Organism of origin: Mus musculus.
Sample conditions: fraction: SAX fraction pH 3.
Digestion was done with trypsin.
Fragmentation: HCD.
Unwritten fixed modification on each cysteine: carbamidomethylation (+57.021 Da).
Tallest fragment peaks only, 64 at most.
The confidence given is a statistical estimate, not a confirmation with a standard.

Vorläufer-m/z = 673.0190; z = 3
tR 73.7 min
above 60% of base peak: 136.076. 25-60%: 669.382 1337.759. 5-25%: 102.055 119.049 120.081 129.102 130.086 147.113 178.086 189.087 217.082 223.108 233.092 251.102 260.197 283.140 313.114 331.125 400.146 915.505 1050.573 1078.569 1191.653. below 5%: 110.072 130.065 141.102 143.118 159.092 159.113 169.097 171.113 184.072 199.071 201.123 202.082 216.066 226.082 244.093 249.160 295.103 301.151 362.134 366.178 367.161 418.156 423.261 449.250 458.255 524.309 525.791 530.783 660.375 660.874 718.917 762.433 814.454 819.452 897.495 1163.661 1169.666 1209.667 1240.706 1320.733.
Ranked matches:
- YSENSVPATQRFLTYLK	0.99
Mass error: +1.7 ppm; Explained intensity: 77%; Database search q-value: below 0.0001; Measured neutral mass: 2016.035 Da
Fragment assignments: 147.113 (y(1)), 260.197 (y(2)), 423.261 (y(3)), 524.309 (y(4)), 1169.666 (y(9)), 1240.706 (y(10)), 1337.759 (y(11)), 669.382 (y(11)^2), 718.917 (y(12)^2), 762.433 (y(13)^2), 819.452 (y(14)^2), 251.102 (b(2)), 129.102 (y(1)-H2O), 130.086 (y(1)-NH3), 1320.733 (y(11)-NH3), 660.375 (y(11)-H2O^2), 660.874 (y(11)-NH3^2), 233.092 (b(2)-H2O), 362.134 (b(3)-H2O), 223.108 (a(2)), 141.102 (internal-PA-CO), 169.097 (internal-PA), 184.072 (internal-NS-H2O), 189.087 (internal-SE-CO), 199.071 (internal-SE-H2O), 202.082 (internal-NS), 217.082 (internal-SE), 226.082 (internal-EN-H2O), 244.093 (internal-EN), 283.140 (internal-NSV-H2O), 301.151 (internal-NSV), 313.114 (internal-SEN-H2O), 331.125 (internal-SEN), 418.156 (internal-SENS), 102.055 (E immonium), 120.081 (F immonium), 136.076 (Y immonium)